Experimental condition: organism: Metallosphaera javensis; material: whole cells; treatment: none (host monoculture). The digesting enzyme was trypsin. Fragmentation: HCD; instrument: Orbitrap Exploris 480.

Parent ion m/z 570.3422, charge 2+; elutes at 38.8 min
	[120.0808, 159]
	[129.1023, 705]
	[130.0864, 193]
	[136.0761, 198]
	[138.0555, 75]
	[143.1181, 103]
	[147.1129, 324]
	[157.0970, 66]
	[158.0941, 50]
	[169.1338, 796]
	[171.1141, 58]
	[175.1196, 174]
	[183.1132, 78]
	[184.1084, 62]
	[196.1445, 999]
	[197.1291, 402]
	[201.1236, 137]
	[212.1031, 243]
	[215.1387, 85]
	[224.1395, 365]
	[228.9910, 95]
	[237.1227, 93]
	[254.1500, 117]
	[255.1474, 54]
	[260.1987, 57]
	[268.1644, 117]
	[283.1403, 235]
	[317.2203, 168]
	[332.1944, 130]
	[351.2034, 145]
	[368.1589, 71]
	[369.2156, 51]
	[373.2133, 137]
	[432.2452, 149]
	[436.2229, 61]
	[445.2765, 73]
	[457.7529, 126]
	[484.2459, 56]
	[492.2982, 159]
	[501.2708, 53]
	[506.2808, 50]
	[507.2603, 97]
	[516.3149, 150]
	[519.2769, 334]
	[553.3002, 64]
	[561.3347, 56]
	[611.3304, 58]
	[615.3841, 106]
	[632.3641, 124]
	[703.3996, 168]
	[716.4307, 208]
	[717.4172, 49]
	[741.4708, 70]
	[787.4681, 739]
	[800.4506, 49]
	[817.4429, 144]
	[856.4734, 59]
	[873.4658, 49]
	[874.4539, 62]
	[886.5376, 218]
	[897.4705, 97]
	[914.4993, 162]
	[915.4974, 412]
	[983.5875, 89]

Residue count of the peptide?
13 amino acid residues.

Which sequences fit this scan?
#1 GVPVATVAIGGAK [confident, 99%]

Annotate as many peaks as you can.
| m/z | ion |
|---|---|
| 129.1023 | a2 |
| 130.0864 | y1-NH3 |
| 147.1129 | y1 |
| 157.0970 | b2 |
| 201.1236 | y2-NH3 |
| 254.1500 | b3 |
| 268.1644 | int PVA |
| 332.1944 | y4 |
| 369.2156 | int PVAT |
| 445.2765 | y5 |
| 492.2982 | y11 2+ |
| 516.3149 | y6 |
| 561.3347 | prec-H2O 2+ |
| 615.3841 | y7 |
| 716.4307 | y8 |
| 787.4681 | y9 |
| 886.5376 | y10 |
| 983.5875 | y11 |

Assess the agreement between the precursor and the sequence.
Error in ppm: -1.0 (calculated m/z 570.3428).

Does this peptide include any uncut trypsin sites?
Missed sites: 0.

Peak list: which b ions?
b2 and b3.

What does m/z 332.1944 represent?
m/z 332.1944 is due to y4, that is, the last 4 residues (GGAK), charge 1+.